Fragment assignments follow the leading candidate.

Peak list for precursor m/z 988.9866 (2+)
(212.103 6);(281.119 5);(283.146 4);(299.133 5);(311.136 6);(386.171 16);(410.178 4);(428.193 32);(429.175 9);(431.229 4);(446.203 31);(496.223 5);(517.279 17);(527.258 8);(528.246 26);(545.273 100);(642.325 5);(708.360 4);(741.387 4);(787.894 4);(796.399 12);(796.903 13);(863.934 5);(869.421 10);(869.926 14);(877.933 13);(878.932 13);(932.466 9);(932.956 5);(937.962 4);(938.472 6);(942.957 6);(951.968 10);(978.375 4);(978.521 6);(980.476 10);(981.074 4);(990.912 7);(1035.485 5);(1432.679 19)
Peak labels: {"y(3)": 386.171, "y(12)": 1432.679, "b(2)": 212.103, "b(3)": 299.133, "b(4)": 446.203, "b(5)": 545.273, "b(6)": 642.325, "b(14)²⁺": 796.399, "b(15)²⁺": 877.933, "b(4)-H2O": 428.193, "b(4)-NH3": 429.175, "b(5)-H2O": 527.258, "b(5)-NH3": 528.246, "b(14)-NH3²⁺": 787.894, "b(15)-NH3²⁺": 869.421, "b(16)-NH3²⁺": 942.957, "a(5)": 517.279, "p-NH3²⁺": 980.476, "int. PSFV": 431.229, "b(14)²⁺ iso1": 796.903, "b(15)-NH3²⁺ iso1": 869.926}
Putative peptide: NPSFVPLSKFMNTQYFG
Match confidence: strong
Mods: none | Error: +4.3 ppm | Explained intensity: 76% | Backbone bonds with an ion: 7 of 16 | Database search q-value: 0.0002 | Organism: Mus musculus | Residues the ladder does not order: N1-P2, L7-Q14, F16-G17

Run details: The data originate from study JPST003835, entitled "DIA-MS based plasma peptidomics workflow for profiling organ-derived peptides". The sample was obtained from Mus musculus. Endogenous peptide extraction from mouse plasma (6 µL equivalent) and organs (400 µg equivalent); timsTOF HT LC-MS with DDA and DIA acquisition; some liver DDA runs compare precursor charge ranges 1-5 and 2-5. The peptides went into the measurement without being digested by a protease. These spectra were measured on timsTOF HT.